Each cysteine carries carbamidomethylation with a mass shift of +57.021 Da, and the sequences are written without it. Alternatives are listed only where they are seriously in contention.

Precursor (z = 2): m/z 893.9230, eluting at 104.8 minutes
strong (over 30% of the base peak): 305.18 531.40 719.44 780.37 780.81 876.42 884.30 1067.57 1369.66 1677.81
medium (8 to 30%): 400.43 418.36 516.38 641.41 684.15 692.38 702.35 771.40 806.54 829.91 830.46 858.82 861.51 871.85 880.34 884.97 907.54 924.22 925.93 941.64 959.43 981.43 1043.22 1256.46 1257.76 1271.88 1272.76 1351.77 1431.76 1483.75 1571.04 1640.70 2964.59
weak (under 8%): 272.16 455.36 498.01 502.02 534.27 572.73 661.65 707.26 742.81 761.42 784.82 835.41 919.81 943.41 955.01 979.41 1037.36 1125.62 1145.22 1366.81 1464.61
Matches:
- GAVQCGFCTSGMILSAK	0.99
Mods: only the fixed ones; Error: +5.7 ppm; Bonds covered: 13 of 16; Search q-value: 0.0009; Protein: 4-hydroxybenzoyl-CoA reductase, gamma subunit (hcrC, A0A975BW89); Location: 96-112; Protein's organism: Desulfonema magnum; Order not shown by the fragments: G1-A2, G6-F7, S15-A16
Ions assigned: 305.18 (y3); 418.36 (y4); 531.40 (y5); 719.44 (y7); 806.54 (y8); 907.54 (y9); 1067.57 (y10); 534.27 (y10++); 1431.76 (y13); 780.37 (y14++); 829.91 (y15++); 516.38 (b5); 880.34 (b8); 981.43 (b9); 1125.62 (b11); 1256.46 (b12); 1369.66 (b13); 1640.70 (b16); 400.43 (y4-H2O); 707.26 (y13-H2O++); 771.40 (y14-H2O++); 702.35 (b7-H2O); 1464.61 (b14-H2O); 692.38 (a7); 884.97 (prec-H2O++)

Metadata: The sample was taken from Desulfonema magnum str. Montpellier. The sample: material: cells; medium: 4-hydroxybenzoate; extract: whole-cell lysate, in-solution tryptic digest (shotgun). Proteolysis was carried out with trypsin. The instrument used was Bruker Daltonics amaZon series. Fragment masses are of low resolution, good to about 0.5 m/z.